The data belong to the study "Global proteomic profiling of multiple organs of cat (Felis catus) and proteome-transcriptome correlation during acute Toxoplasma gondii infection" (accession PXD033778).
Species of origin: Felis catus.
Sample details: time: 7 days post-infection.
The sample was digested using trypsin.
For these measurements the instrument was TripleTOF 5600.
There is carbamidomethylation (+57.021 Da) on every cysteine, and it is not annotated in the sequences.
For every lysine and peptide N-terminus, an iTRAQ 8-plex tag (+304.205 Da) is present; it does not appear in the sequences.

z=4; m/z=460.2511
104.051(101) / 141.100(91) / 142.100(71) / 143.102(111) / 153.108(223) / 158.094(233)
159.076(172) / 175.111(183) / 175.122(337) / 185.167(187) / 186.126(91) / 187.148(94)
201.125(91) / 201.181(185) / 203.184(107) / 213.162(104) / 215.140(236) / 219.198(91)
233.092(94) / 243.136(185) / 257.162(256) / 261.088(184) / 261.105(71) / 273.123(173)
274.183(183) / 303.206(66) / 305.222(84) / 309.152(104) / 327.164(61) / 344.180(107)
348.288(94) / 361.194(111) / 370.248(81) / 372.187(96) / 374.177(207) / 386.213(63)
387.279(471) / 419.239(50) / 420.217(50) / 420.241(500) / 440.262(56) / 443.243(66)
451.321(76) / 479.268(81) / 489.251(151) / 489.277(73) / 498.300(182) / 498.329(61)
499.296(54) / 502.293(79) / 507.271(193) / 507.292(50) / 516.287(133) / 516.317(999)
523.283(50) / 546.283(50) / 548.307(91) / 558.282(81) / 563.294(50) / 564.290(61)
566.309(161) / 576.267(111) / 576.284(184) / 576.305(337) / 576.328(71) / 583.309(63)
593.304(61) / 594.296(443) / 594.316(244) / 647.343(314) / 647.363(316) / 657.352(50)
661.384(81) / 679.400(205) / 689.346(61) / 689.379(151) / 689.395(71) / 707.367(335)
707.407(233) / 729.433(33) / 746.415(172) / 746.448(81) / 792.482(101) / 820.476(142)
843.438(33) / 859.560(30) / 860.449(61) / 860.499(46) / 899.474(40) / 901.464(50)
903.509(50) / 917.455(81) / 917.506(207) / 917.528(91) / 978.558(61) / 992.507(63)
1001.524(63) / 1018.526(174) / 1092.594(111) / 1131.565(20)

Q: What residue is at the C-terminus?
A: Residue: arginine (R).

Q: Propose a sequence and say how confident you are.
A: DSSLLTGNVMELVR
P(correct): 0.99

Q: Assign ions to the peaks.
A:
imm(M) 104.05
y1-17 158.09
internal TG 159.08
y1 175.12
internal LV-28 185.17
internal SL 201.13
internal LV 213.16
internal LT 215.14
internal EL 243.14
y2-17 257.16
y2 274.18
y3-17 370.25
internal TGNV 372.19
internal MEL 374.18
y3 387.28
b1 420.24
a2 479.27
b2-18 489.25
y4-18 498.30
y4-17 499.30
b2 507.27
y4 516.32
y10^2 566.31
b3-18 576.28
b3 594.30
y5 647.36
b4-18 689.38
y6 746.42
a5 792.48
b5 820.48
y7-17 843.44
y7 860.45
y8-18 899.47
b6-18 903.51
b7 978.56
y9-17 1001.52
y9 1018.53
b8 1092.59

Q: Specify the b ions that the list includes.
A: b1, b2, b3, b5, b7 and b8.